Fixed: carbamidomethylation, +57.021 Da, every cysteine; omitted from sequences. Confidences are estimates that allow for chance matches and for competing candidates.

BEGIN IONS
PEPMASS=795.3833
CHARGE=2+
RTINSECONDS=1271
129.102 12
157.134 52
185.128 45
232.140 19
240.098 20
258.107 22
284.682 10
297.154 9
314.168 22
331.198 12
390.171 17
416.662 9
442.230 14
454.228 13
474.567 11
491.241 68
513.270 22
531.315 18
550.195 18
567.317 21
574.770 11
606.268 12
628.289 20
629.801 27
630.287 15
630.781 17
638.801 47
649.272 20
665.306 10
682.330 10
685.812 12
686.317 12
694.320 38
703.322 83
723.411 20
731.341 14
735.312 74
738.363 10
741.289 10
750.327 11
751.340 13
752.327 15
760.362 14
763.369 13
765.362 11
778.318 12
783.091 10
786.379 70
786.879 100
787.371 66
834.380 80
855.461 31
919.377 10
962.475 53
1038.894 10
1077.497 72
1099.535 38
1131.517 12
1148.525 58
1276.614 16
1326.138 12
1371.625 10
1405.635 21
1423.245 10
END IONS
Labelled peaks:
  157.134 a2
  185.128 b2
  232.140 y2
  240.098 int(EQ-H2O)
  258.107 int(EQ)
  314.168 b3
  442.230 b4
  491.241 y4
  513.270 b5
  574.770 y10 2+
  606.268 y5
  628.289 b6
  629.801 y11-H2O 2+
  630.287 y11-NH3 2+
  638.801 y11 2+
  694.320 y12-H2O 2+
  703.322 y12 2+
  735.312 y6
  738.363 b7-H2O
  751.340 y13-NH3 2+
  786.379 parent-H2O 2+
  786.879 parent-NH3 2+
  834.380 y7
  855.461 b8
  962.475 y8
  1077.497 y9
  1099.535 b10
  1131.517 y10-NH3
  1148.525 y10
  1276.614 y11
  1405.635 y12
Top hit: AIEQADKVEDMQGR
How sure: firm
Modified residues: none
Monoisotopic mass: 1588.7515 Da
Measured neutral mass: 1588.752 Da
Order not shown by the fragments: A1-I2, M11-Q12, G13-R14

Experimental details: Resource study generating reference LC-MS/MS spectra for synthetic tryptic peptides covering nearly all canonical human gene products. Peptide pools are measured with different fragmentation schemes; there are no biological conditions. Fragmentation = HCD. The sample consists of synthetic peptides.